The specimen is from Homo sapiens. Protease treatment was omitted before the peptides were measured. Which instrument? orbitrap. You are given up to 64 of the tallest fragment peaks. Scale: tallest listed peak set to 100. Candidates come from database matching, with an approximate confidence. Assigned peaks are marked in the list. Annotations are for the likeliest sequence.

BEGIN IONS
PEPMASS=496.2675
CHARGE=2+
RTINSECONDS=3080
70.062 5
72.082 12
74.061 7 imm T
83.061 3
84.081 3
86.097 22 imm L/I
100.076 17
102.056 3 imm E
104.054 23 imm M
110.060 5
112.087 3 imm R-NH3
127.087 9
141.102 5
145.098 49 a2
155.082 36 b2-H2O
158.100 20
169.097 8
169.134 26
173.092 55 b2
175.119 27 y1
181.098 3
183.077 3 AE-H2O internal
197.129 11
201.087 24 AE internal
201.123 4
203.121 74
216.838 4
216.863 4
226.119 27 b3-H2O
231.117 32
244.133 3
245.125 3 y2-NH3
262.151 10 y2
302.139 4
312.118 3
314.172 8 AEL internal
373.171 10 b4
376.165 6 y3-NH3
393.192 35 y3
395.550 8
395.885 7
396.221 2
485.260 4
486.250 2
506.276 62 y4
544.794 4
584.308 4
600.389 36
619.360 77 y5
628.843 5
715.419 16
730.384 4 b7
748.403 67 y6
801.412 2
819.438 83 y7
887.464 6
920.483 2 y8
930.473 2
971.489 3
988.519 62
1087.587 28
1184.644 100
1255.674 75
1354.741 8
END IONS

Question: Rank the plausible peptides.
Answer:
1. ATAELIMSR - high, 99%

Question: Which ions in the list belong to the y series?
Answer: y1, y2, y3, y4, y5, y6, y7 and y8.

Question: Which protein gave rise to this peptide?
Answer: BOS complex subunit TMEM147 (TMEM147, Q9BVK8), residues 107 to 115.

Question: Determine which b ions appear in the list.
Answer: b2, b4 and b7.

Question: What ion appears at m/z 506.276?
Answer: Identity of m/z 506.276: y4 - the last 4 residues (IMSR), charge 1+.